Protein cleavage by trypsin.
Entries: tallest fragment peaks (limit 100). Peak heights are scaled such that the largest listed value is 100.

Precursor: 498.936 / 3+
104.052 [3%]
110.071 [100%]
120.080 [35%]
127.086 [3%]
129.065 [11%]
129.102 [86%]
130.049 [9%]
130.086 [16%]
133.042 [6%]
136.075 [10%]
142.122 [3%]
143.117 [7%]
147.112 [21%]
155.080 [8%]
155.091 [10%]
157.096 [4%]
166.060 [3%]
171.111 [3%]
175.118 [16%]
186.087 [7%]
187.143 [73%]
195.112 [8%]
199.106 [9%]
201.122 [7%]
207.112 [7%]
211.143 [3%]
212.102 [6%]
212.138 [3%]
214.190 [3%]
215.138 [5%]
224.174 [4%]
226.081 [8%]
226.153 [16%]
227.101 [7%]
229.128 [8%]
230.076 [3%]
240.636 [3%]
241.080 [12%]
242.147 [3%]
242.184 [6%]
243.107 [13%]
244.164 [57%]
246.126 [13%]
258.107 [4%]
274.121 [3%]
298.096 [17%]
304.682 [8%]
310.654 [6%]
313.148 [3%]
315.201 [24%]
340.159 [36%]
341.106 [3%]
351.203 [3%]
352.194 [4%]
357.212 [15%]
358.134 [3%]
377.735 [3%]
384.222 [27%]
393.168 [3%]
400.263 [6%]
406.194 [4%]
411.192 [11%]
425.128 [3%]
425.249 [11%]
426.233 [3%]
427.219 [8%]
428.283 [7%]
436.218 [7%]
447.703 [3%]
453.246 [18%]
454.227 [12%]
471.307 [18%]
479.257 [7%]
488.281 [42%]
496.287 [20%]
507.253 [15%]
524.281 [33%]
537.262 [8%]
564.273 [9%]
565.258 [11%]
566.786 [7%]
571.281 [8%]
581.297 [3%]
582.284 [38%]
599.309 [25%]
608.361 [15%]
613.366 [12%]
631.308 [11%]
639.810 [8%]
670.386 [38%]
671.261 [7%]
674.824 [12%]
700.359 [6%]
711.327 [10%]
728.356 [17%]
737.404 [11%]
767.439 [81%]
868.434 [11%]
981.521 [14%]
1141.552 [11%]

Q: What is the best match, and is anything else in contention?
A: KLDNQEPGGQIAPK
Posterior probability: 0.99

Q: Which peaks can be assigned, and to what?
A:
147.112,y1
244.164,y2
315.201,y3
428.283,y4
613.366,y6
670.386,y7
767.439,y8
384.222,y8^2+
242.184,b2
357.212,b3
599.309,b5
728.356,b6
129.102,y1-H2O
130.086,y1-NH3
226.153,y2-H2O
224.174,b2-H2O
453.246,b4-H2O
454.227,b4-NH3
581.297,b5-H2O
582.284,b5-NH3
711.327,b6-NH3
214.190,a2
700.359,a6
212.102,internal-PGG
243.107,internal-GGQ
340.159,internal-PGGQ
358.134,internal-DNQ
524.281,internal-PGGQIA

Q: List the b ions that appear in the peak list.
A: b2, b3, b5 and b6.

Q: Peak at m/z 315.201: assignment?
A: m/z 315.201 is due to y3, that is, the last 3 residues (APK), charge 1+.

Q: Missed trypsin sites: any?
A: The chain stayed uncut after K1, which makes 1.

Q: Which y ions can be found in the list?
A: y1, y2, y3, y4, y6, y7 and y8.